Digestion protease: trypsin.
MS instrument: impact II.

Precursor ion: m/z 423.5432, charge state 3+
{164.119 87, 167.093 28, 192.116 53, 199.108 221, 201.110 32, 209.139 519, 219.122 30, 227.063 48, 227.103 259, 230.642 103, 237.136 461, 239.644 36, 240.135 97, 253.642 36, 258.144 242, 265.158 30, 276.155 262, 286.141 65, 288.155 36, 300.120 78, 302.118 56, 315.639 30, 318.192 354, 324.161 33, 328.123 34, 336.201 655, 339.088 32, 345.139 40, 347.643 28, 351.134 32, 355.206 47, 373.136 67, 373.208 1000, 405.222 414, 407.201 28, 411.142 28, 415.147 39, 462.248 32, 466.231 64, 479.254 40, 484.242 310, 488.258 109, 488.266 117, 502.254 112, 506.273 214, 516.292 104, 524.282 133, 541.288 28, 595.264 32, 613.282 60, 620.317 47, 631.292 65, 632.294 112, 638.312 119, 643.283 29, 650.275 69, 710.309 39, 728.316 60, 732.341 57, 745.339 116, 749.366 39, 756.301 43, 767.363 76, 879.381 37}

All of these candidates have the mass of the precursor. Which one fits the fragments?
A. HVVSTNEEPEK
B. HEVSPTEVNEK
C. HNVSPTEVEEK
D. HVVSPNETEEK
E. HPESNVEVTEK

Candidate A. Matches among the b and y ions: 9 for A, 1 for B, 1 for C, 3 for D and 1 for E.

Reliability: very high
Assignments:
- int. EP-28, 199.108
- a2, 209.139
- b2-18, 219.122
- int. EP, 227.103
- b2, 237.136
- b5-18^2, 253.642
- y2-18, 258.144
- y2, 276.155
- int. VST, 288.155
- b3-18, 318.192
- b3, 336.201
- int. TNE, 345.139
- int. NEE, 373.136
- y3, 373.208
- b4-18, 405.222
- y4-18, 484.242
- y4, 502.254
- b5-18, 506.273
- b5, 524.282
- y5-18, 613.282
- b6-18, 620.317
- y5, 631.292
- y6-17, 728.316
- y6, 745.339
- b7-18, 749.366
- b7, 767.363
- b8-17, 879.381